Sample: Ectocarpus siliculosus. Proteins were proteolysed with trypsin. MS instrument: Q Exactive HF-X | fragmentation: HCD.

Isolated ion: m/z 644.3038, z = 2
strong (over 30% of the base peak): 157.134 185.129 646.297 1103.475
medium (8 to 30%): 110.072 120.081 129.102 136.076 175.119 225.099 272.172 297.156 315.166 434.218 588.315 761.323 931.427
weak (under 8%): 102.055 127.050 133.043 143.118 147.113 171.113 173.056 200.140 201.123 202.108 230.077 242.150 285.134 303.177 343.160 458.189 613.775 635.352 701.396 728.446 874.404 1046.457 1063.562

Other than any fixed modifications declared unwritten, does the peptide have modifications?
Yes: deamidation on N4.

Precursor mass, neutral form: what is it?
1286.593 Da = 2 × (m/z − 1.00728).

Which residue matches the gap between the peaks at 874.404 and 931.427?
The match is glycine (G): gap 57.023, residue mass 57.021.

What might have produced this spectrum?
AIGN(+0.98)GLDPDQMR
Match confidence: confident

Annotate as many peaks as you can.
mz,ion
143.118,int. IG-CO
157.134,a2
171.113,int. IG
173.056,int. GN(+0.98)
175.119,y1
185.129,b2
230.077,int. GN(+0.98)G
242.150,b3
343.160,int. IGN(+0.98)G
434.218,y3
646.297,y5
761.323,y6
874.404,y7
931.427,y8
1046.457,y9
1103.475,y10

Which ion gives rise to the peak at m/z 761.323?
m/z 761.323 corresponds to y6, i.e. the last 6 residues (DPDQMR), charge 1+.

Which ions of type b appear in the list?
b2 and b3.

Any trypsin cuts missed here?
No, none.